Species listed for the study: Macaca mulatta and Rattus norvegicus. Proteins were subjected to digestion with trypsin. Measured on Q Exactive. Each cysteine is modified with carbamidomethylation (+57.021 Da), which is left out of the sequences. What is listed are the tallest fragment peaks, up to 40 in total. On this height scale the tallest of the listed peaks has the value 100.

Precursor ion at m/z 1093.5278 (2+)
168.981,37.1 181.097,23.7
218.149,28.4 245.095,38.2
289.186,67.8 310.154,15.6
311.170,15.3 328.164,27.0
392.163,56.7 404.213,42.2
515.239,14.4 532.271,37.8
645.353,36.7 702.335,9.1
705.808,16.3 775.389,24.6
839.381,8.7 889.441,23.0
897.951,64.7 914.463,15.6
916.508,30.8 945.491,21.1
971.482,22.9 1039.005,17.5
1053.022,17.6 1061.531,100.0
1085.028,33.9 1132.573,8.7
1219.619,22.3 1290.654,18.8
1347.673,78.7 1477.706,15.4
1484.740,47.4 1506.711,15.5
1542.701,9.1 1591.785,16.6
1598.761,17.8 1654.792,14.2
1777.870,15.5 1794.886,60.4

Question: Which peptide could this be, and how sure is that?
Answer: M[Oxidation]PFPVNHGASSEGTLLQDAAK - confident, 99%

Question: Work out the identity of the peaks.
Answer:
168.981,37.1[none] 181.097,23.7[b2-64]
218.149,28.4[y2] 245.095,38.2[b2]
289.186,67.8[y3] 310.154,15.6[none]
311.170,15.3[internal PVN] 328.164,27.0[b3-64]
392.163,56.7[b3] 404.213,42.2[y4]
515.239,14.4[y5-17] 532.271,37.8[y5]
645.353,36.7[y6] 702.335,9.1[b6]
705.808,16.3[b14-18^2] 775.389,24.6[b7-64]
839.381,8.7[b7] 889.441,23.0[y18-17^2]
897.951,64.7[y18^2] 914.463,15.6[none]
916.508,30.8[y9] 945.491,21.1[none]
971.482,22.9[y19^2] 1039.005,17.5[none]
1053.022,17.6[none] 1061.531,100.0[p-64^2]
1085.028,33.9[p-17^2] 1132.573,8.7[y11]
1219.619,22.3[y12] 1290.654,18.8[y13]
1347.673,78.7[y14] 1477.706,15.4[b15-64]
1484.740,47.4[y15] 1506.711,15.5[none]
1542.701,9.1[none] 1591.785,16.6[none]
1598.761,17.8[y16] 1654.792,14.2[b16]
1777.870,15.5[y18-17] 1794.886,60.4[y18]

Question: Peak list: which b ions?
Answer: b2, b3, b6, b7 and b16.

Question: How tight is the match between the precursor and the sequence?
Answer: The error is -2.9 ppm, given a calculated m/z of 1093.5310.

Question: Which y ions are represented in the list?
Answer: y2, y3, y4, y5, y6, y9, y11, y12, y13, y14, y15, y16, y18 and y19.

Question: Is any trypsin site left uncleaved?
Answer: Zero missed sites.